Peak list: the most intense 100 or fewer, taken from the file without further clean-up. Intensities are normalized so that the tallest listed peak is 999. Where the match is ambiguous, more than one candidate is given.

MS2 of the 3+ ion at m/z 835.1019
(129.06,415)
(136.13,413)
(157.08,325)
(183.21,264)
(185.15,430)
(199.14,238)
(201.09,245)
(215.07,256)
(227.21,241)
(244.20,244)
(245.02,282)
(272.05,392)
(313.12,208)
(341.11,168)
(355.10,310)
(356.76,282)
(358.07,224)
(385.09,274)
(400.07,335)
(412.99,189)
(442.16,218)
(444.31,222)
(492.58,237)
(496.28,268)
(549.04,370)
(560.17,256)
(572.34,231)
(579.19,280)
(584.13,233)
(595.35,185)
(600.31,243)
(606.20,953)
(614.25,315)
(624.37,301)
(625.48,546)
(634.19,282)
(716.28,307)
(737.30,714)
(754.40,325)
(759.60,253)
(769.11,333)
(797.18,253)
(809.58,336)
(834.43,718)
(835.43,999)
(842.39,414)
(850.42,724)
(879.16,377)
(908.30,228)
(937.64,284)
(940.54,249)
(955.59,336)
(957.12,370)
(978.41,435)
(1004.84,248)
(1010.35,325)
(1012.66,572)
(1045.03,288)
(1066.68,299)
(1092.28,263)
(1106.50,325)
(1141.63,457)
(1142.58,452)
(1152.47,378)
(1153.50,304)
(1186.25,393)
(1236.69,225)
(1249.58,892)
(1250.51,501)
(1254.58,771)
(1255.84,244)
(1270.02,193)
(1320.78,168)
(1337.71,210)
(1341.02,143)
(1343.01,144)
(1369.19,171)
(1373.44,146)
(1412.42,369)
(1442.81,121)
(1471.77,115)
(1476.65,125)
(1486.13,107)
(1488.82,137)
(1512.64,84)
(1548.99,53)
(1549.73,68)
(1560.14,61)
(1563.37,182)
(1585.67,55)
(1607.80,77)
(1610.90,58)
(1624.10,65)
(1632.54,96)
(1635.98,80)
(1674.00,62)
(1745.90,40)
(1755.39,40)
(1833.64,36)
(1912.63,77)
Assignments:
  129.06 a2
  157.08 b2 or y1-H2O
  272.05 b3
  400.07 b4
  606.20 y5
  625.48 y11++
  737.30 y6
  754.40 b14-H2O++
  850.42 y7
  940.54 b17-H2O++
  978.41 y8
  1141.63 b10
  1152.47 y10
  1153.50 y10 iso1
  1249.58 y11
  1250.51 y11 iso1
  1254.58 b11
Interpretation: GVDQLEKEIELPSSQLMGLFNR (confidence 99%)
Modifications: none | Calculated monoisotopic mass: 2502.2788 Da | Precursor error: +2.0 ppm | Intensity explained: 30% | Cleavages seen: 9 of 21 | Observed mass: 2502.284 Da | Order not shown by the fragments: G1-D3, L5-E10, G18-R22

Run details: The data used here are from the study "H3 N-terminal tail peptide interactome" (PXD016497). Sample source (organism): Xenopus laevis. The sample: material: egg extract; extract: biotinylated H3.3 N-terminal tail peptide pull-down, streptavidin beads. Digestion: trypsin. For these measurements the instrument was Orbitrap Fusion and fragmentation was done by HCD. MS2 resolution: low (0.5 m/z tolerance).